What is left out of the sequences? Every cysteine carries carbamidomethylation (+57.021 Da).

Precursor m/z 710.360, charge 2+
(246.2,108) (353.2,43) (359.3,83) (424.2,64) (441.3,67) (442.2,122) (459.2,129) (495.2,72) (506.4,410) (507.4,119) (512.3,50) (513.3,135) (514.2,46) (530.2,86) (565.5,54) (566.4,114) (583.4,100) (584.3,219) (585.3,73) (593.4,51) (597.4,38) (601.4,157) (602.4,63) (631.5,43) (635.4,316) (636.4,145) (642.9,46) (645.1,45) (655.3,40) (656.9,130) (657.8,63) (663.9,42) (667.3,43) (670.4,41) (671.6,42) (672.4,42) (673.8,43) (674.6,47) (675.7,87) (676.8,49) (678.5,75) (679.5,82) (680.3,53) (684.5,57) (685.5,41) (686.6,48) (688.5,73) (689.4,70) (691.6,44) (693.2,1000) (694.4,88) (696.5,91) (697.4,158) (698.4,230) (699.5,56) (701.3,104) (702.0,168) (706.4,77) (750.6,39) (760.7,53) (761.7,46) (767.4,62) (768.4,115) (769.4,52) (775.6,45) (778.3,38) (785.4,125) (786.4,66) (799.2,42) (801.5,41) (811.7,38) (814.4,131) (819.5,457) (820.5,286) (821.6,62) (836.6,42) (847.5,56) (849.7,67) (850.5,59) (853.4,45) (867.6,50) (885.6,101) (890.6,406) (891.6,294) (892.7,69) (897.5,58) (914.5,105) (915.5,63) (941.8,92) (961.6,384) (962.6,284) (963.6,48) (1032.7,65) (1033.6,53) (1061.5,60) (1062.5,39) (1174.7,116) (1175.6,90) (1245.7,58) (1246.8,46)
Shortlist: {"SADNAAALAEFLAR": 0.99}
Explained intensity: 57%; Bonds covered: 10 of 13; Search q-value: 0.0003; Taxon: Chlamydomonas reinhardtii
What each peak is: 246.2 -> y2 or a3; 359.3 -> y3; 441.3 -> b5-H2O; 442.2 -> b5-NH3; 459.2 -> b5; 506.4 -> y4; 507.4 -> y4 13C; 512.3 -> b6-H2O; 513.3 -> b6-NH3; 514.2 -> b6-NH3 13C; 530.2 -> b6; 584.3 -> b7-NH3; 585.3 -> b7-NH3 13C; 601.4 -> b7; 602.4 -> b7 13C; 635.4 -> y5; 636.4 -> y5 13C; 688.5 -> y6-H2O; 697.4 -> b8-NH3; 701.3 -> p-H2O²⁺; 706.4 -> y6; 767.4 -> b9-H2O; 768.4 -> b9-NH3; 769.4 -> b9-NH3 13C; 785.4 -> b9; 786.4 -> b9 13C; 801.5 -> y7-H2O; 819.5 -> y7; 820.5 -> y7 13C; 890.6 -> y8; 891.6 -> y8 13C; 897.5 -> b10-NH3; 914.5 -> b10; 915.5 -> b10 13C; 961.6 -> y9; 962.6 -> y9 13C; 1032.7 -> y10; 1061.5 -> b11; 1062.5 -> b11 13C; 1174.7 -> b12; 1175.6 -> b12 13C; 1245.7 -> b13; 1246.8 -> b13 13C

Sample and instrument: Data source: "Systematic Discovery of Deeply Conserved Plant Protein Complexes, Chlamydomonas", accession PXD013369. In terms of species, the sample is from Chlamydomonas reinhardtii. The peptides result from digestion with trypsin. Fragment masses are of low resolution, good to about 0.5 m/z.